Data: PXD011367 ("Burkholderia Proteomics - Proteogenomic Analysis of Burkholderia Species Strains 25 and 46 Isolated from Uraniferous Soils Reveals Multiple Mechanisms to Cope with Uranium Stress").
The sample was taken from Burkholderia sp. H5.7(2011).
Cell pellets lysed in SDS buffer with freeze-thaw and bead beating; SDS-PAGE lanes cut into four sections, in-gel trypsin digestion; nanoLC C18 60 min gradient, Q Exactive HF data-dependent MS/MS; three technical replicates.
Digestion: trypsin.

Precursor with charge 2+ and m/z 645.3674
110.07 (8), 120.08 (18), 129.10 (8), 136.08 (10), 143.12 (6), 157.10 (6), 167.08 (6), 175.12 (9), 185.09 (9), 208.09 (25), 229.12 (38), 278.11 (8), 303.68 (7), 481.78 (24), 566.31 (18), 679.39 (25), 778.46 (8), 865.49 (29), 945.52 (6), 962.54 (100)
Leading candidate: LDVPSVLFMLR
Conf.: 99%
Modifications: none; Precursor mass error: -0.8 ppm; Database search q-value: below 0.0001; Precursor neutral mass: 1288.720 Da
Peak labels: Imm-F 120.08; int(PS-CO) 157.10; int(PS-H2O) 167.08; y1 175.12; int(PS) 185.09; b2 229.12; y8++ 481.78; y4 566.31; y5 679.39; y6 778.46; y7 865.49; y8-NH3 945.52; y8 962.54